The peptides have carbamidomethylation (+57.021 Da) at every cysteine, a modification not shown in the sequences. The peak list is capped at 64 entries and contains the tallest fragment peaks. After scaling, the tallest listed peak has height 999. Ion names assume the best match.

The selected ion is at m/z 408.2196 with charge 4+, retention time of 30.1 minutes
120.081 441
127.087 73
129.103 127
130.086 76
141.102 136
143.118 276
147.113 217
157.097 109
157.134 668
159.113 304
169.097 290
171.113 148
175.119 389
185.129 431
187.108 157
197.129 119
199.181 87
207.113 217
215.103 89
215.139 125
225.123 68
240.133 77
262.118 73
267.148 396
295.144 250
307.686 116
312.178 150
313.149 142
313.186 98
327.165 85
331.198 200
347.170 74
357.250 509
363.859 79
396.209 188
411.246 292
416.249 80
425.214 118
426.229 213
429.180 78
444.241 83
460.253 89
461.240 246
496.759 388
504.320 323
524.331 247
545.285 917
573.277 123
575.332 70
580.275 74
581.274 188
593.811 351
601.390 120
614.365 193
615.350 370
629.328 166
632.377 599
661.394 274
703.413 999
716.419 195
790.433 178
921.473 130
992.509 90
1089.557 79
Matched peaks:
175.119 y1
312.178 y2
411.246 y3
524.331 y4
661.394 y5
331.198 y5(2+)
790.433 y6
921.473 y7
461.240 y7(2+)
992.509 y8
496.759 y8(2+)
1089.557 y9
545.285 y9(2+)
363.859 y9(3+)
593.811 y10(2+)
396.209 y10(3+)
157.097 b2
444.241 b5
129.103 a2
416.249 a5
429.180 PAME internal
Candidates:
- VGLSSPPAMEHLVHR (99%)
Mods: none
Formula: C71H116N22O20S
Error: +2.2 ppm
Intensity explained: 33%
Backbone bonds with an ion: 11 of 14
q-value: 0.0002
From protein: Very long-chain specific acyl-CoA dehydrogenase, mitochondrial (PSYICH_LOCUS4411, A0A9P0CMP5)
Species: Psylliodes chrysocephalus
Observed mass: 1628.849 Da
Order not fixed by the main ion series: V1-G2, L3-S5

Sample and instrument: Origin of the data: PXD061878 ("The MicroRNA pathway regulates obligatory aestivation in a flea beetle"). Sample origin: Psylliodes chrysocephalus. Conditions of this sample: material: whole body, adult females (pool of 4). The digestion used trypsin. Fragment spectra were generated by HCD and measured on Q Exactive.